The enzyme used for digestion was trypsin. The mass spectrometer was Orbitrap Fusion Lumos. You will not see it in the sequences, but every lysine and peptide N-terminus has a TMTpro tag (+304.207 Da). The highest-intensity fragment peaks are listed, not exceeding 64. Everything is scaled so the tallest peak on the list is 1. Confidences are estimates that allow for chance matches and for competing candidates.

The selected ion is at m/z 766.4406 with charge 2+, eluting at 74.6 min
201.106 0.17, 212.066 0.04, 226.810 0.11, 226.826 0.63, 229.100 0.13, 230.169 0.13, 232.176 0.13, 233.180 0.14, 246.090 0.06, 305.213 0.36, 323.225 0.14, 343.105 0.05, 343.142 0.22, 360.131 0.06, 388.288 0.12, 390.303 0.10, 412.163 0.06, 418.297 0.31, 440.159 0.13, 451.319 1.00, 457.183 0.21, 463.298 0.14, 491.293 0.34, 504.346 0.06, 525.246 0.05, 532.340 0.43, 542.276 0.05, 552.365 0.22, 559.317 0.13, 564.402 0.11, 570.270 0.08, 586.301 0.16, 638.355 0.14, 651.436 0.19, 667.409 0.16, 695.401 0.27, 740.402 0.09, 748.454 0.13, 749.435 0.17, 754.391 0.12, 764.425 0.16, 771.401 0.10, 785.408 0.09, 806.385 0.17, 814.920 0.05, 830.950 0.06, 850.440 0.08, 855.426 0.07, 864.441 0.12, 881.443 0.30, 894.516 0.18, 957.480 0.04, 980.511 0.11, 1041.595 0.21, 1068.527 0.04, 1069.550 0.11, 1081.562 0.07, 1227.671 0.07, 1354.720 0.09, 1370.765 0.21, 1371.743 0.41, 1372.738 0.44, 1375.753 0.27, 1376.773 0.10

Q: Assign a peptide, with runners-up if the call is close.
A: WFGADVTK
ID confidence: 98%
Not ruled out: none close

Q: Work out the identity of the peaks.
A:
mz,ion
305.213,whole tag
451.319,y1
463.298,a1
491.293,b1
552.365,y2
638.355,b2
651.436,y3
748.454,y4-H2O
749.435,y4-NH3
881.443,b5
894.516,y6
980.511,b6
1041.595,y7
1081.562,b7

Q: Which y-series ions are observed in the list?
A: y1, y2, y3, y6 and y7.

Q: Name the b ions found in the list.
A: b1, b2, b5, b6 and b7.

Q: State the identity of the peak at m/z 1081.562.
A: What appears at m/z 1081.562 is b7, namely the first 7 residues (WFGADVT), charge 1+.

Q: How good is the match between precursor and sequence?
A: Expected m/z 766.4419; deviation -1.6 ppm.